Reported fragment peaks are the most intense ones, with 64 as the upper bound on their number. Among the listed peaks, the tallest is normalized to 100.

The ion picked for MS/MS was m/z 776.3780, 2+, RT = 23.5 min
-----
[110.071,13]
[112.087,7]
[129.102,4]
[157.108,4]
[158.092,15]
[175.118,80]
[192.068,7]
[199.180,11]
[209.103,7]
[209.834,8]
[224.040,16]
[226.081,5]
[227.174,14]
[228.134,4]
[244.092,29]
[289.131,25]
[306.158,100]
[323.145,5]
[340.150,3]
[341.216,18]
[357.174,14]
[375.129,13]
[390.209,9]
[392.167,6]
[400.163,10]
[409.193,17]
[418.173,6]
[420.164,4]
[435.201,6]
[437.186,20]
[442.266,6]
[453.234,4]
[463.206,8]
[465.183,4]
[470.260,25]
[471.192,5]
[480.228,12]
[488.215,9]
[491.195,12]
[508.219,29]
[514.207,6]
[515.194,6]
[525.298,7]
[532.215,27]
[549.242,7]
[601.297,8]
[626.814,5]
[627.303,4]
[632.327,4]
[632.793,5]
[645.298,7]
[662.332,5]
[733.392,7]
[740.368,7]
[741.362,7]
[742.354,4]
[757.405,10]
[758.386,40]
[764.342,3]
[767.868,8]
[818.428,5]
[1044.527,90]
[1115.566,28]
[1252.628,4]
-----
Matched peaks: y(1) +R (175.118), y(4) +GAS (390.209), y(6) +IE (632.327), y(8) +SV (818.428), y(10) +PE (1044.527), y(11) +A (1115.566), y(12) +H (1252.628), y(12) 2+ (626.814), b(4) (437.186), b(5) +A (508.219), y(1)-H2O (157.108), b(4)-NH3 (420.164), b(5)-NH3 (491.195), a(2) (158.092), a(4) (409.193), a(5) (480.228), p-NH3 2+ (767.868), internal-NHA (323.145), imm. H (110.071), imm. R-NH3 (112.087)
Candidate: ANNHAPESVIEGASR (prob. 0.99)
Calculated mass: 1550.7437 Da; Error: -1.5 ppm; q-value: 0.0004; Order not fixed by the main ion series: A1-N3, P6-E7, S8-V9, I10-E11, G12-S14

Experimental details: Proteolytic enzyme: trypsin. Measured on Q Exactive HF.